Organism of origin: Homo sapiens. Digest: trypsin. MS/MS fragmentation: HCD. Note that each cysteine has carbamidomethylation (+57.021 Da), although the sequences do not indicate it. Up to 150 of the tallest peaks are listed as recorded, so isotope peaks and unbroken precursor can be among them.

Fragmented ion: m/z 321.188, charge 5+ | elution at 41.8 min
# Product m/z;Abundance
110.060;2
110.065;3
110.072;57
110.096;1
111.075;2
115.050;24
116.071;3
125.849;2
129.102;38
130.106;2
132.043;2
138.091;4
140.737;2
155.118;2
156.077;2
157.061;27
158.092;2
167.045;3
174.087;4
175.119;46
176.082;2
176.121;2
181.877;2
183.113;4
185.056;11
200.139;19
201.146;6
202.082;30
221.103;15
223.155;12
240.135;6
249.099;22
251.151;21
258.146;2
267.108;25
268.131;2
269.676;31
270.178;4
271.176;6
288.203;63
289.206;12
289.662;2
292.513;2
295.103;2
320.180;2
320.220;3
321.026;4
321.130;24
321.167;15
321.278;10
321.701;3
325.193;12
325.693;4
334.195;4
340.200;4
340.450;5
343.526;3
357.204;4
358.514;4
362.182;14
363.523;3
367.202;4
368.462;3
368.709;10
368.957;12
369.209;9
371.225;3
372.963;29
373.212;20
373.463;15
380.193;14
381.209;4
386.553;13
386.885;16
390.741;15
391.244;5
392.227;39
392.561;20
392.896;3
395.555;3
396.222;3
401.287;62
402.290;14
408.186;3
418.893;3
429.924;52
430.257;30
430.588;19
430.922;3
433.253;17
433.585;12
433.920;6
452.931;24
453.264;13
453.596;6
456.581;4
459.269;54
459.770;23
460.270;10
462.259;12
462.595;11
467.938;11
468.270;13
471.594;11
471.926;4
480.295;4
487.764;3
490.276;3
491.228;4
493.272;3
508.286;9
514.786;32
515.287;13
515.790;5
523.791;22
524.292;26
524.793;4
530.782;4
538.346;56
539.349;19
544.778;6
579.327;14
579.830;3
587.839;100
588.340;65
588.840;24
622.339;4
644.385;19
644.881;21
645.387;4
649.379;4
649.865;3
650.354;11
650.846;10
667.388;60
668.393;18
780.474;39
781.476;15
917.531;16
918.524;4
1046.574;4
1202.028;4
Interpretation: ISNIKEHLEHLLR
Confidence: 99%
Formula: C71H120N22O20 | Calculated monoisotopic mass: 1600.9049 Da | Cleavages seen: 11 of 12
Marked peaks: Imm-H (110.072) | Imm-H M+1 (111.075) | y1-NH3+ (158.092) | internal-SN-CO (174.087) | y1+ (175.119) | y1+ M+1 (176.121) | b2-H2O+ (183.113) | y3++ (201.146) | internal-SN (202.082) | internal-HL-CO (223.155) | internal-KE-H2O (240.135) | internal-EH-H2O (249.099) | internal-HL (251.151) | internal-KE (258.146) | internal-EH (267.108) | y4++ (269.676) | y4++ M+1 (270.178) | y2-NH3+ (271.176) | y2+ (288.203) | y2+ M+1 (289.206) | y5-H2O++ (325.193) | y5-H2O++ M+1 (325.693) | y5++ (334.195) | internal-EHL-H2O (362.182) | internal-EHL (380.193) | y6++ (390.741) | y6++ M+1 (391.244) | y9+++ (392.227) | y9+++ M+1 (392.561) | y9+++ M+2 (392.896) | y3+ (401.287) | y3+ M+1 (402.290) | y10+++ (429.924) | y10+++ M+1 (430.257) | y10+++ M+2 (430.588) | y10+++ M+3 (430.922) | y7++ (459.269) | y7++ M+1 (459.770) | y7++ M+2 (460.270) | y11+++ (467.938) | b8++ (468.270) | internal-IKEH (508.286) | y8-H2O++ (514.786) | y8-H2O++ M+1 (515.287) | y8-H2O++ M+2 (515.790) | y8++ (523.791) | y8++ M+1 (524.292) | y8++ M+2 (524.793) | y4+ (538.346) | y4+ M+1 (539.349) | y9-NH3++ (579.327) | y9-NH3++ M+1 (579.830) | y9++ (587.839) | y9++ M+1 (588.340) | y9++ M+2 (588.840) | y10++ (644.385) | y10++ M+1 (644.881) | y10++ M+2 (645.387) | y5-H2O+ (649.379) | y5+ (667.388) | y5+ M+1 (668.393) | y6+ (780.474) | y6+ M+1 (781.476) | y7+ (917.531) | y8+ (1046.574)